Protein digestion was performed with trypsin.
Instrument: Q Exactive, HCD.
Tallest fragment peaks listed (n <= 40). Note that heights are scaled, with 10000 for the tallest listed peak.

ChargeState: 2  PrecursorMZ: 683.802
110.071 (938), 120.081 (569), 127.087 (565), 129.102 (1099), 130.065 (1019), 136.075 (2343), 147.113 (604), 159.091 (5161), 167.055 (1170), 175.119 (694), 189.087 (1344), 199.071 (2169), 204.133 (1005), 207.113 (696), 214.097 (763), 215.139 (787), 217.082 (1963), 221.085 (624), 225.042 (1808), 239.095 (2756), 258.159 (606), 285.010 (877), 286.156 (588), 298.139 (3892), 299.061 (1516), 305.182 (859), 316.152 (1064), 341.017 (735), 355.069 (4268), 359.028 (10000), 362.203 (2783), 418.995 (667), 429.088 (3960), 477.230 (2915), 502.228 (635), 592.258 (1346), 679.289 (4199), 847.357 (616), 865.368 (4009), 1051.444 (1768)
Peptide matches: {"DTVWWSDN[Deamidated]GTGK": "99%"}
Modifications: deamidation on N8 | Theoretical neutral mass: 1365.5837 Da | Backbone bonds with an ion: 10 of 11
Interpreted peaks: y1-H2O 129.102 | y1 147.113 | W immonium 159.091 | a2 189.087 | b2-H2O 199.071 | y2 204.133 | b2 217.082 | VW-CO internal 258.159 | VW internal 286.156 | b3-H2O 298.139 | y3 305.182 | b3 316.152 | y4 362.203 | y5 477.230 | b4 502.228 | y6 592.258 | y7 679.289 | y8-H2O 847.357 | y8 865.368 | y9 1051.444